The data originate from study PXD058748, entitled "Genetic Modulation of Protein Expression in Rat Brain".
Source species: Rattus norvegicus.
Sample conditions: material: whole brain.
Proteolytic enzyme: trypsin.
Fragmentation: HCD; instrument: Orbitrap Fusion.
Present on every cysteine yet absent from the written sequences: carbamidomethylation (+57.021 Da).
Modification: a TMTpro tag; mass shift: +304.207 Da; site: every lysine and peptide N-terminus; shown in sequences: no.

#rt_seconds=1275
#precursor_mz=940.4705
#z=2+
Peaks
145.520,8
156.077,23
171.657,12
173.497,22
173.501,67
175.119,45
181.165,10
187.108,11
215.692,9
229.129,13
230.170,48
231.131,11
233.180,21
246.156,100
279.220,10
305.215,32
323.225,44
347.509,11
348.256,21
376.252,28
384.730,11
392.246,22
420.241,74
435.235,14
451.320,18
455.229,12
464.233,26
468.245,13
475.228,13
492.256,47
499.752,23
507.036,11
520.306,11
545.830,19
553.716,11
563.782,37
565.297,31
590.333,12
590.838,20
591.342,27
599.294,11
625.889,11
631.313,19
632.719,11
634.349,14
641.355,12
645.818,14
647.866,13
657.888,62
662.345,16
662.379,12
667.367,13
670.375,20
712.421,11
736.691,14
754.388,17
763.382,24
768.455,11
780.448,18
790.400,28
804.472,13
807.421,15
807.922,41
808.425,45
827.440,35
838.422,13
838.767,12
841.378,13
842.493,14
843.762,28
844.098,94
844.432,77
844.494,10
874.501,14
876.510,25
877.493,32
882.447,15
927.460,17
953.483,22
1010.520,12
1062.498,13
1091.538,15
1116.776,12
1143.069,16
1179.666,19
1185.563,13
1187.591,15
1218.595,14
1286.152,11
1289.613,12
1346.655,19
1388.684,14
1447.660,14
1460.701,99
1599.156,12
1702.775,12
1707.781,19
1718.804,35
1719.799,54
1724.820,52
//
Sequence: DGGGAQHAQYVGPYR 99%
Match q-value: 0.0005 | From protein: Serine/threonine-protein kinase BRSK2 (Brsk2, D3ZML2) | Residues: 7-21 | Species: Rattus norvegicus | Observed mass: 1878.926 Da | Order taken from the database: G4-A5, P13-Y14
Peaks accounted for: y1+ 175.119, y3+ 435.235, y4+ 492.256, y6+ 754.388, y7+ 882.447, y8+ 953.483, y10+ 1218.595, y12+ 1346.655, y14+ 1460.701, b1+ 420.241, b5+ 662.345, b6+ 790.400, b7+ 927.460, b7++ 464.233, b8++ 499.752, b9++ 563.782, b10+ 1289.613, b11+ 1388.684, y4-NH3+ 475.228, b7-H2O++ 455.229, a1+ 392.246, a5+ 634.349, tag ion 305.215